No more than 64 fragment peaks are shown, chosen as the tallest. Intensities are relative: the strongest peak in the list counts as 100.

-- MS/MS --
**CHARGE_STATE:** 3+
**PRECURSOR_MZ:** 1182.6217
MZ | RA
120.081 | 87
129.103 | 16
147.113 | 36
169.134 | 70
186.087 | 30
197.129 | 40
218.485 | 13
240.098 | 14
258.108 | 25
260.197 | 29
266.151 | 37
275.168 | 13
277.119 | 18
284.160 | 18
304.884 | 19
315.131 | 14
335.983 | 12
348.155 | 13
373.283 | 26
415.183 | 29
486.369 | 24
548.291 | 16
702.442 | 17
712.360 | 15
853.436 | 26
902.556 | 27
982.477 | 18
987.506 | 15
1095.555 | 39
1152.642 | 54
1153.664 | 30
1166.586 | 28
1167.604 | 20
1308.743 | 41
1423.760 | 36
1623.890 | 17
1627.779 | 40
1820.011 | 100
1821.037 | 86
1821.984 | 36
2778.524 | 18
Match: TPDTPEVIEIAFEQGVPVSIDGVSYSLSELILK
Conf.: confident
Taxon: Bacillus subtilis; Precursor neutral mass: 3544.843 Da; Residues whose order the peaks leave open: T1-T4, P5-I8, F12-G15, P17-V18, S19-I20, G22-V23, S24-Y25, S26-L27, S28-E29
Explained peaks: 120.081 (immonium F) | 129.103 (y(1)-H2O) | 147.113 (y(1)) | 169.134 (int VP-CO) | 186.087 (int QG) | 197.129 (int VP) | 240.098 (int EQ-H2O) | 258.108 (int EQ) | 260.197 (y(2)) | 266.151 (int PVS-H2O) | 277.119 (int FE) | 284.160 (int PVS) | 315.131 (int EQG) | 348.155 (int AFE) | 373.283 (y(3)) | 415.183 (b(4)) | 486.369 (y(4)) | 702.442 (y(6)) | 853.436 (b(8)) | 902.556 (y(8)) | 982.477 (b(9)) | 1095.555 (b(10)) | 1152.642 (y(10)) | 1166.586 (b(11)) | 1308.743 (y(12)) | 1423.760 (y(13)) | 1623.890 (y(15)) | 1627.779 (b(15)) | 1820.011 (y(17))

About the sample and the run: Source species: Bacillus subtilis subsp. subtilis str. 168. Conditions of this sample: strain: 168. Digestion protease: trypsin. Spectra from Q Exactive.